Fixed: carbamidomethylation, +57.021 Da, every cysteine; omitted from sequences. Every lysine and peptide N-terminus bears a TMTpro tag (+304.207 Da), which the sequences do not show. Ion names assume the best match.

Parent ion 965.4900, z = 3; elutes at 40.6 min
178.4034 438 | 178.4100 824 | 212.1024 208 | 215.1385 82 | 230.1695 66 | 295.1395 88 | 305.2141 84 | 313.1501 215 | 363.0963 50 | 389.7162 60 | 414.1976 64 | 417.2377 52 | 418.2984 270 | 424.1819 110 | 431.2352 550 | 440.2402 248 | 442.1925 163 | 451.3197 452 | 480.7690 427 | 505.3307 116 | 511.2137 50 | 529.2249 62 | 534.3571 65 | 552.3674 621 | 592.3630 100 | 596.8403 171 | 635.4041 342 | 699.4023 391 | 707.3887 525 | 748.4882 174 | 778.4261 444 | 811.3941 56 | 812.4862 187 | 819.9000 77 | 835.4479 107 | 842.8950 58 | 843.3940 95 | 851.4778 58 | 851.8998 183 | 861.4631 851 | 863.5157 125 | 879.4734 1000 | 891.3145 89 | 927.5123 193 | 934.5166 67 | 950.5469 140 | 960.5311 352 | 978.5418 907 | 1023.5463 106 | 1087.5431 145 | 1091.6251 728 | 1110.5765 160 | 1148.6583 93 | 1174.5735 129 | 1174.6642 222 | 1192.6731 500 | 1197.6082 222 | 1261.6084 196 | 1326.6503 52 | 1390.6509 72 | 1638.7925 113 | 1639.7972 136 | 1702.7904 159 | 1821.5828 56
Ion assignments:
PN internal	212.10
LT internal	215.14
TPN-H2O internal	295.14
whole tag	305.21
TPN internal	313.15
SCD internal	363.10
TPNT internal	414.20
b1	418.30
PNTE internal	442.19
y1	451.32
b2	505.33
PNTES internal	529.22
y2-H2O	534.36
y2	552.37
b3	592.36
y3-CH4SO	635.40
y3	699.40
b4	707.39
y4-CH4SO	748.49
b5	778.43
y4	812.49
y12-CH4SO++	819.90
y12-H2O++	842.90
y12-NH3++	843.39
a6	851.48
y12++	851.90
b6-H2O	861.46
y5-CH4SO	863.52
b6	879.47
y5	927.51
a7	950.55
b7-H2O	960.53
b7	978.54
y6-CH4SO	1023.55
y6	1087.54
b8	1091.63
y7-CH4SO	1110.58
y7	1174.57
b9-H2O	1174.66
b9	1192.67
y8-CH4SO	1197.61
y8	1261.61
y9-CH4SO	1326.65
y9	1390.65
y12-CH4SO	1638.79
y12-CH4SO isotope	1639.80
y12	1702.79
Match: LSSDATVLTPNTESSCDLM(ox)TK (confidence 99%)
Modifications: oxidation on M19
Monoisotopic mass: 2893.4546 Da
Error: -2.2 ppm
Explained intensity: 77%
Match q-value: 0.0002
Source protein: AP-1 complex-associated regulatory protein (AP1AR, Q63HQ0)
Residues: 173-193
Protein's organism: Homo sapiens
Stretches of unproven order: P10-T12

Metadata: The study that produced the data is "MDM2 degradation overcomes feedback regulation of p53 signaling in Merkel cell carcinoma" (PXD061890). Organism(s): Homo sapiens. The digest was prepared with trypsin. Fragment spectra were generated by HCD and measured on Orbitrap Fusion Lumos.